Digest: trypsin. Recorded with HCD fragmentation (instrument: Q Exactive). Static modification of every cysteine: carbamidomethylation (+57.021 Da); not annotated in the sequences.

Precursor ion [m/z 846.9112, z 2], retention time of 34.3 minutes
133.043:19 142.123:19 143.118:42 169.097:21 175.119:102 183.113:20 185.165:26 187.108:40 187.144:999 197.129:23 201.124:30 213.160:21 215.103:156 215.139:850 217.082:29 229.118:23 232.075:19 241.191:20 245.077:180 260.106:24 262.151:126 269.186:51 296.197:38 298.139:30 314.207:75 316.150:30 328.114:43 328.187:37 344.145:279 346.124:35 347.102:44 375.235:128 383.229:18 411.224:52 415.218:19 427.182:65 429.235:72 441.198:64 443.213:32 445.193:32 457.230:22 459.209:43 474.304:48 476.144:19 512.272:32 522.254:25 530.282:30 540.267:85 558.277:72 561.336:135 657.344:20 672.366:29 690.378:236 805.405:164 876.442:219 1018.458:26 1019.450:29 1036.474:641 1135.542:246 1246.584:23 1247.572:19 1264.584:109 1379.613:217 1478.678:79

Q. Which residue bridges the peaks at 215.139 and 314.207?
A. The residue matching the gap of 99.068 is valine (V), residue mass 99.068.

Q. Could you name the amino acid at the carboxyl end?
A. R = arginine.

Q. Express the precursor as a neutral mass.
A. Applying (m/z − 1.00728) × 2 yields 1691.808 Da.

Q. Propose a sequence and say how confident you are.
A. TLVDEVCADESVLSR
How sure: near certain

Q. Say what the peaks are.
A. 175.119 (y1), 262.151 (y2), 375.235 (y3), 474.304 (y4), 561.336 (y5), 690.378 (y6), 805.405 (y7), 876.442 (y8), 1036.474 (y9), 1135.542 (y10), 1264.584 (y11), 1379.613 (y12), 1478.678 (y13), 215.139 (b2), 314.207 (b3), 429.235 (b4), 558.277 (b5), 657.344 (b6), 672.366 (y6-H2O), 1018.458 (y9-H2O), 1019.450 (y9-NH3), 1246.584 (y11-H2O), 197.129 (b2-H2O), 296.197 (b3-H2O), 411.224 (b4-H2O), 540.267 (b5-H2O), 187.144 (a2), 530.282 (a5), 169.097 (SV-H2O internal), 183.113 (LS-H2O internal), 185.165 (LV-CO internal), 187.108 (SV internal), 201.124 (LS internal), 213.160 (LV internal), 215.103 (VD internal), 217.082 (ES internal), 229.118 (EV internal), 232.075 (CA internal), 245.077 (DE internal), 260.106 (VC internal), 298.139 (ESV-H2O internal), 316.150 (ESV internal), 328.187 (LVD internal), 344.145 (VDE internal), 347.102 (CAD internal), 443.213 (VDEV internal), 457.230 (LVDE internal), 476.144 (CADE internal), 133.043 (imm. C(cam))

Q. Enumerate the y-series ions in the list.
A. y1, y2, y3, y4, y5, y6, y7, y8, y9, y10, y11, y12 and y13.

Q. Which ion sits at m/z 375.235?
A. m/z: 375.235 | Ion: y3 | Description: the last 3 residues (LSR), charge 1+

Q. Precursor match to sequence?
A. Theoretical m/z = 846.9091, thus error = +2.5 ppm.

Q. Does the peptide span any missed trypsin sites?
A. No.